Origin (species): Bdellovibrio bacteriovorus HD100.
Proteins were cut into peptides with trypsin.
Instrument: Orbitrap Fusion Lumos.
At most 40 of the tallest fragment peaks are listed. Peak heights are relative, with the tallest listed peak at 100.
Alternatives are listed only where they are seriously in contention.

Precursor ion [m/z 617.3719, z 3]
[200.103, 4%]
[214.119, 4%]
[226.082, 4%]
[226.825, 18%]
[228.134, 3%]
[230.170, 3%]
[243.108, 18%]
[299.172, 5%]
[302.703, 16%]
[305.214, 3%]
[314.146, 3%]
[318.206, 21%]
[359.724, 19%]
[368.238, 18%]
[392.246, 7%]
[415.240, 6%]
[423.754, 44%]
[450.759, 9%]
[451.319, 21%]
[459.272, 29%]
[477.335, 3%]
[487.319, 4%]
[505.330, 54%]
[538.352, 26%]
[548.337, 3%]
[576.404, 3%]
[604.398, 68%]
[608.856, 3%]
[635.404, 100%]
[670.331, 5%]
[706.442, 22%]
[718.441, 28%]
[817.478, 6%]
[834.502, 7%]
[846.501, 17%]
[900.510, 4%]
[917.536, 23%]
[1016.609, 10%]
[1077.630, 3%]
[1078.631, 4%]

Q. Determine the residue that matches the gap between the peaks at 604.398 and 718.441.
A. Spacing 114.043 -> asparagine (N), residue mass 114.043.

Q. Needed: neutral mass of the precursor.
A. Using (m/z − 1.00728) × 3, the mass is 1849.094 Da.

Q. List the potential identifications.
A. (tmtpro)-SLVNQAVQAPSK(tmtpro) (0.99)

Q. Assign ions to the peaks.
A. 635.404 y3, 604.398 b3, 505.330 b2, 718.441 b4, 538.352 y2, 917.536 b6, 706.442 y4, 451.319 y1, 318.206 y3^2, 243.108 int(NQ), 846.501 b5, 1016.609 b7, 392.246 b1, 834.502 y5, 817.478 y5-NH3, 299.172 int(QAV), 200.103 int(QA), 214.119 int(VN), 487.319 b2-H2O, 900.510 b6-NH3, 228.134 int(VQ), 305.214 intact tag, 314.146 int(NQA), 576.404 a3, 477.335 a2